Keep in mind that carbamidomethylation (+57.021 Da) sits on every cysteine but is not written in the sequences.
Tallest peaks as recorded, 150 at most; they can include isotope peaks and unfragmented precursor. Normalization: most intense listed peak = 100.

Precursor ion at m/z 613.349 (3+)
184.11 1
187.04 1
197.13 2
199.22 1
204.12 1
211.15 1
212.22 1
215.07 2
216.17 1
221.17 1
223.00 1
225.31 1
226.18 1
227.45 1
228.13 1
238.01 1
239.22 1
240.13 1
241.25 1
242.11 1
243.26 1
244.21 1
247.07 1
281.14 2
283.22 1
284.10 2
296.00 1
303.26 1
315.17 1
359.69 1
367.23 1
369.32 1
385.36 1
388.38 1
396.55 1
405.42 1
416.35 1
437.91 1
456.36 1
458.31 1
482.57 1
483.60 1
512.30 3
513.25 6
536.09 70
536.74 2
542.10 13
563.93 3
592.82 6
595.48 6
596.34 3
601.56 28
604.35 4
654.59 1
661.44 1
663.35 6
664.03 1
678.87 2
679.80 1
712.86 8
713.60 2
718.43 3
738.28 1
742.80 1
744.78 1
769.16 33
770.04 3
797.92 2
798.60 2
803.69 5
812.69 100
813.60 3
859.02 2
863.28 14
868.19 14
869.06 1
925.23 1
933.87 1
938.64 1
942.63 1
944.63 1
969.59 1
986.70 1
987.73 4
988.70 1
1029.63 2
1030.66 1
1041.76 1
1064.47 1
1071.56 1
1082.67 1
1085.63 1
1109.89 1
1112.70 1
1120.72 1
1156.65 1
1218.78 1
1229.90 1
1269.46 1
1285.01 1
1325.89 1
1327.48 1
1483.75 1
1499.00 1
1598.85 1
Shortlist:
1) LTSPNPFHLIYSILSK[+8.0142] (fairly high, 90%)
Modified residues: a heavy SILAC label on K16 | Elemental formula: C81[13C]6H136N18[15N]2O23 | Theoretical neutral mass: 1837.0229 Da | Share of listed intensity explained: 60% | Backbone bonds with an ion: 5 of 15 | Protein: ATP-dependent helicase/nuclease subunit A (addA, A6QFH8) | Protein positions: 897-912 | Protein's organism: Staphylococcus aureus | Order taken from the database: P4-N5, P6-I10, Y11-K16
Fragment matches:
| m/z | ion |
|---|---|
| 812.69 | y(14)++ |
| 536.09 | y(14)-H2O+++ |
| 769.16 | y(13)++ |
| 863.28 | y(15)++ |
| 663.35 | y(11)++ |
| 513.25 | b(5) |
| 718.43 | y(6) |
| 215.07 | b(2) |
| 284.10 | b(3)-H2O |

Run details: The sample under study is from Staphylococcus aureus subsp. aureus str. Newman. The sample: strain: Newman; material: cells; medium: chemically defined medium without methionine; treatment: methionine addition after methionine deprivation; dose: 10 mM methionine. Proteolysis: trypsin. Low-resolution MS/MS; allow 0.5 m/z on fragment masses.